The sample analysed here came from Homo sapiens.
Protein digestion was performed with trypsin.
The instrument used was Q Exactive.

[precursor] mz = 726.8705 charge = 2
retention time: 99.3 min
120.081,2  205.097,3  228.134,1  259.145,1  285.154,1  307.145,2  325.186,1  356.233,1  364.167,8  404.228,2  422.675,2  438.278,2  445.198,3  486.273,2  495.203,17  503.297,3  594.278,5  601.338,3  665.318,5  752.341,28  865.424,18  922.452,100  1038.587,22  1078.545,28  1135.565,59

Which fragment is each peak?
  120.08 Imm-F
  205.10 b2
  228.13 internal-GLG
  285.15 internal-GLGG
  307.15 y2
  364.17 y3
  495.20 y4
  594.28 y5
  665.32 y6
  752.34 y7
  865.42 y8
  922.45 y9
  1078.55 y11
  1135.57 y12

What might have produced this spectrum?
1) FGLGGVGLSAVMGC(cam)K 99%

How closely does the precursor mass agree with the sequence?
0.0 ppm, based on a calculated m/z of 726.8705.

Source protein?
All-trans-retinol dehydrogenase [NAD(+)] ADH4 (ADH4, P08319), residues 204 to 218 (shared; other genes: 1).

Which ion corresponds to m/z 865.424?
m/z 865.424: y8, the last 8 residues (LSAVMGCK), charge 1+.

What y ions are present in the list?
y2, y3, y4, y5, y6, y7, y8, y9, y11 and y12.